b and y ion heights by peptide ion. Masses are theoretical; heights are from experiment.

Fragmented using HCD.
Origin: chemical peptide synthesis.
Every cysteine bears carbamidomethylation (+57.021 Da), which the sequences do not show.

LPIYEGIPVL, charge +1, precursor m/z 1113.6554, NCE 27
[211.144, 3] [b2]
[231.170, 1] [y2]
[324.228, 4] [b3]
[328.223, 14] [y3]
[441.307, 2] [y4]
[487.292, 4] [b4]
[498.329, 1] [y5]
[616.334, 12] [b5]
[627.371, 1] [y6]
[673.356, 69] [b6]
[786.440, 100] [b7]
[790.435, 2] [y7]
[883.492, 2] [b8]
[903.519, 1] [y8]
[982.561, 7] [b9]
[1000.571, 1] [y9]

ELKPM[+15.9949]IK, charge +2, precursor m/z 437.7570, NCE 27
[147.113, 43] [y1]
[243.134, 9] [b2]
[260.197, 10] [y2]
[316.694, 9] [y5^2]
[373.236, 19] [y6^2]
[407.232, 3] [y3]
[504.285, 100] [y4]
[615.317, 3] [b5]
[632.380, 25] [y5]
[728.401, 5] [b6]

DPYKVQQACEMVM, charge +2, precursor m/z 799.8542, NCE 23
[150.058, 9] [y1]
[213.087, 2] [b2]
[249.127, 32] [y2]
[376.150, 7] [b3]
[380.167, 6] [y3]
[465.738, 2] [b8^2]
[504.245, 11] [b4]
[509.210, 5] [y4]
[545.753, 7] [b9^2]
[603.314, 13] [b5]
[610.274, 100] [b10^2]
[669.240, 8] [y5]
[675.794, 96] [b11^2]
[693.814, 2] [y11^2]
[725.329, 80] [b12^2]
[731.372, 17] [b6]
[740.278, 5] [y6]
[742.341, 3] [y12^2]
[859.431, 17] [b7]
[868.336, 7] [y7]
[930.468, 18] [b8]
[996.395, 4] [y8]
[1090.499, 9] [b9]
[1095.463, 2] [y9]
[1219.541, 16] [b10]
[1223.558, 3] [y10]
[1350.582, 17] [b11]
[1449.650, 1] [b12]

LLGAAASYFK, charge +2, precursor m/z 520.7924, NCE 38
[147.113, 88] [y1]
[227.175, 82] [b2]
[284.197, 21] [b3]
[294.181, 57] [y2]
[457.245, 25] [y3]
[544.277, 35] [y4]
[615.314, 24] [y5]
[686.351, 33] [y6]
[814.409, 100] [y8]
[927.493, 22] [y9]

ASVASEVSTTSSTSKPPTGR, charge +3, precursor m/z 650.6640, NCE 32
[159.076, 17] [b2]
[175.119, 4] [y1]
[232.140, 3] [y2]
[258.145, 25] [b3]
[264.150, 3] [y5^2]
[329.182, 9] [b4]
[333.188, 2] [y3]
[430.241, 9] [y4]
[465.754, 3] [y9^2]
[509.270, 8] [y10^2]
[527.294, 100] [y5]
[545.257, 2] [b6]
[559.794, 17] [y11^2]
[610.318, 19] [y12^2]
[644.325, 2] [b7]
[653.833, 62] [y13^2]
[655.389, 9] [y6]
[703.368, 58] [y14^2]
[742.421, 15] [y7]
[767.889, 27] [y15^2]
[811.405, 67] [y16^2]
[843.468, 13] [y8]
[846.924, 60] [y17^2]
[896.458, 8] [y18^2]
[930.500, 17] [y9]
[1017.532, 24] [y10]
[1118.580, 19] [y11]
[1219.628, 9] [y12]
[1306.660, 21] [y13]
[1405.728, 2] [y14]

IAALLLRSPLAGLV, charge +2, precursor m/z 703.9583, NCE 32
[118.086, 10] [y1]
[185.128, 45] [b2]
[231.170, 17] [y2]
[256.166, 53] [b3]
[369.250, 30] [b4]
[482.334, 12] [b5]
[751.519, 20] [b7]
[812.499, 19] [y8]
[838.551, 11] [b8]
[925.583, 42] [y9]
[935.604, 11] [b9]
[1038.667, 42] [y10]
[1048.688, 16] [b10]
[1119.725, 25] [b11]
[1151.751, 7] [y11]
[1176.746, 100] [b12]
[1222.788, 19] [y12]
[1293.825, 7] [y13]

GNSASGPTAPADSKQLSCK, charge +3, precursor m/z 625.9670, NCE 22
[147.113, 1] [y1]
[172.072, 10] [b2]
[259.104, 8] [b3]
[307.143, 1] [y2]
[330.141, 5] [b4]
[394.175, 1] [y3]
[417.173, 4] [b5]
[425.726, 3] [y7^2]
[474.194, 2] [b6]
[507.260, 1] [y4]
[567.285, 8] [y10^2]
[602.803, 3] [y11^2]
[635.318, 1] [y5]
[653.327, 1] [y12^2]
[701.853, 38] [y13^2]
[730.364, 51] [y14^2]
[743.332, 1] [b9]
[773.880, 100] [y15^2]
[809.399, 29] [y16^2]
[850.445, 1] [y7]
[852.915, 29] [y17^2]
[965.472, 1] [y8]
[1026.449, 1] [b12]
[1133.562, 5] [y10]

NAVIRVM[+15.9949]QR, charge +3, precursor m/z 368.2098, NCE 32
[175.119, 21] [y1]
[186.087, 11] [b2]
[225.610, 1] [y3^2]
[275.144, 1] [y4^2]
[285.156, 3] [b3]
[303.178, 7] [y2]
[353.195, 36] [y5^2]
[400.726, 3] [b7^2]
[409.737, 100] [y6^2]
[450.213, 3] [y3]
[459.271, 27] [y7^2]
[494.790, 8] [y8^2]
[549.281, 7] [y4]

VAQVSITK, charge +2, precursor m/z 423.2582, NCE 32
[147.113, 23] [y1]
[171.113, 61] [b2]
[224.642, 2] [y4^2]
[248.160, 89] [y2]
[299.171, 31] [b3]
[338.205, 2] [y6^2]
[361.245, 25] [y3]
[373.724, 2] [y7^2]
[448.277, 85] [y4]
[547.345, 76] [y5]
[675.404, 63] [y6]
[746.441, 100] [y7]